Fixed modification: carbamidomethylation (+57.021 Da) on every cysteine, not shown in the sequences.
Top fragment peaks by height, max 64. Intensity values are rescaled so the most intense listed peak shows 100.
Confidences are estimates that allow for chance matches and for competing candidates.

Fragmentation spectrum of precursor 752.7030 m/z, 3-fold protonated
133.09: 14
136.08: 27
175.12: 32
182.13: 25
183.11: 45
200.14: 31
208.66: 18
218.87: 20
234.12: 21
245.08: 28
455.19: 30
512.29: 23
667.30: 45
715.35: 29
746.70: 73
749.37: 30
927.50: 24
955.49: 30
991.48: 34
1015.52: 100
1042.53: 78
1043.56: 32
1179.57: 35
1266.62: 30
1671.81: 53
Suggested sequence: QVEDIELYSHSNDTLHSLR
Certainty: probable, 90%
Modifications: none | Mass error: +2.4 ppm | Cleavages seen: 5 of 18 | Organism: Trichoplusia ni | Measured neutral mass: 2255.087 Da
Labelled peaks: imm. Y at 136.08 | y1 at 175.12 | a2 at 200.14 | ED internal at 245.08 | y12²⁺ at 715.35 | precursor-H2O³⁺ at 746.70 | y9 at 1042.53 | y11 at 1266.62 | y14 at 1671.81

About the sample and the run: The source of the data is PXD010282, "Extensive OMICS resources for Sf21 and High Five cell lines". The study's record names Spodoptera frugiperda and Trichoplusia ni. Sample details: strain: High Five; material: cells; extract: tryptic peptides, high pH reversed-phase prefractionated; method: MaxQuant Andromeda peak list, HCD FTMS. Cleavage enzyme: trypsin. Fragments with a clear isotope pattern were recalculated as singly charged ions.